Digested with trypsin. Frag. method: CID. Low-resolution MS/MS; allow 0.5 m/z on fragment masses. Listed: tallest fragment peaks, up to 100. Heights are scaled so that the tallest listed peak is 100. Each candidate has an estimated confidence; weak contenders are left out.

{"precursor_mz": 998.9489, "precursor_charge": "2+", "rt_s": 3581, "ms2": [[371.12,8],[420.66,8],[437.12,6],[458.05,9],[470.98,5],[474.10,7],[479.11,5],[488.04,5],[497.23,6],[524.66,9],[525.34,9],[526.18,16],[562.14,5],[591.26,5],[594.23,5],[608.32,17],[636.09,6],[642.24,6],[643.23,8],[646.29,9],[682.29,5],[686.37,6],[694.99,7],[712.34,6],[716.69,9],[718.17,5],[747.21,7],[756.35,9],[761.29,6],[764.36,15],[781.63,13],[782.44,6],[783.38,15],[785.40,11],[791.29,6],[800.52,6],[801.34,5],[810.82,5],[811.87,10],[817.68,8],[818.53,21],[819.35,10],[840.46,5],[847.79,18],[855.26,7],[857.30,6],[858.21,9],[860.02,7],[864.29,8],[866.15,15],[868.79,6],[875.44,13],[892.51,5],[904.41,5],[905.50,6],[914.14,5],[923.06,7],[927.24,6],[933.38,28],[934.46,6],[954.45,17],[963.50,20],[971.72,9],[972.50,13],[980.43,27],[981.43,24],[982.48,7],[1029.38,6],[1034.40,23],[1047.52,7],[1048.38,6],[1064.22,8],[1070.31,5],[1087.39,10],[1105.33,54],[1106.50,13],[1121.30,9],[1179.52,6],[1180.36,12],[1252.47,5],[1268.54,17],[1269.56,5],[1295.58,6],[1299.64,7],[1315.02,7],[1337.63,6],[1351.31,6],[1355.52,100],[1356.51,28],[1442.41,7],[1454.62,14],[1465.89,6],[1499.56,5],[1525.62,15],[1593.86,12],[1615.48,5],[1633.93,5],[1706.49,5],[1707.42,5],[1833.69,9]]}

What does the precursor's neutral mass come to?
In daltons, 1995.883, from (m/z − 1.00728) × 2.

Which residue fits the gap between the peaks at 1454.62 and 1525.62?
The observed gap, 71.00, agrees with the residue mass of alanine (A), 71.04.

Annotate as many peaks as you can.
526.18  b5-NH3
642.24  b6
646.29  y6
686.37  y7-NH3
712.34  b7-NH3
818.53  y8
819.35  y8 isotope
864.29  a8
875.44  b8-NH3
933.38  y9
963.50  b9
1034.40  y10
1047.52  b10-NH3
1087.39  y11-H2O
1105.33  y11
1106.50  y11 isotope
1179.52  b11
1268.54  y12
1269.56  y12 isotope
1337.63  y13-H2O
1355.52  y13
1356.51  y13 isotope
1454.62  y14
1525.62  y15
1833.69  b18-NH3

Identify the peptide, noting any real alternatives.
ENNNAVSYATDDGQNLSGK (firm)

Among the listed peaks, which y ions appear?
y6, y8, y9, y10, y11, y12, y13, y14 and y15.

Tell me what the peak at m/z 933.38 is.
m/z 933.38 is assigned as y9, that is, the last 9 residues (DDGQNLSGK), charge 1+.